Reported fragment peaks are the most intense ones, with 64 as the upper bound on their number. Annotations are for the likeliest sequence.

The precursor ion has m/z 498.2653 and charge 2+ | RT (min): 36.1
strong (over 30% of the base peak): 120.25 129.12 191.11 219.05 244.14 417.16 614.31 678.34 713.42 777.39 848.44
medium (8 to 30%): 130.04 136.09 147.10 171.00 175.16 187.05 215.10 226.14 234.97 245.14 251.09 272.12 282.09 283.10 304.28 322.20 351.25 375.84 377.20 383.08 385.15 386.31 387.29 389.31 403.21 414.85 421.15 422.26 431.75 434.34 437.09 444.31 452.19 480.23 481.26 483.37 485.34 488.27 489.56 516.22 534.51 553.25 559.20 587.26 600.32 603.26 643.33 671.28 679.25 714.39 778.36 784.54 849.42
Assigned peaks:
147.10 y1 +K
244.14 y2 +P
444.31 y4 +SI
678.34 y6 +SM[+15.9949]
777.39 y7 +V
389.31 y7^2+
848.44 y8 +A
219.05 b2 +FA
129.12 y1-H2O
226.14 y2-H2O
191.11 a2
679.25 y6 M+1
778.36 y7 M+1
Potential peptides:
1. FAVSM[+15.9949]SIPK	firm
Modified residues: oxidation on M5
Formula: C45H74N10O13S
Precursor mass error: +0.3 ppm
Bonds covered: 6 of 8
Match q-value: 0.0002
Measured neutral mass: 994.516 Da

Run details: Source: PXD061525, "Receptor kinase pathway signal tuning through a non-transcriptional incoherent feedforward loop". This one is from Arabidopsis thaliana. The study asks how CLE45 peptide signalling through the receptor kinase BAM3 regulates its downstream effector MAKR5 in Arabidopsis vascular development. MAKR5-GFP was immunoprecipitated from wild-type or bam3-2 backgrounds after mock or CLE45 treatment in three experiments (roots, seedlings, VISUAL-assay cotyledons). Interactors and MAKR5 phosphorylation were analysed by LC-MS/MS. Anti-GFP immunoprecipitation of MAKR5-GFP, SDS-PAGE, in-gel trypsin digestion (5 lane slices for shotgun, or MAKR5 band for phospho analysis); nano-LC C18 on an Orbitrap Fusion, DDA top speed, HCD, ion-trap MS2. Proteins were proteolysed with trypsin. Instrument = Orbitrap Fusion. Fragment m/z values are accurate only to about 0.5.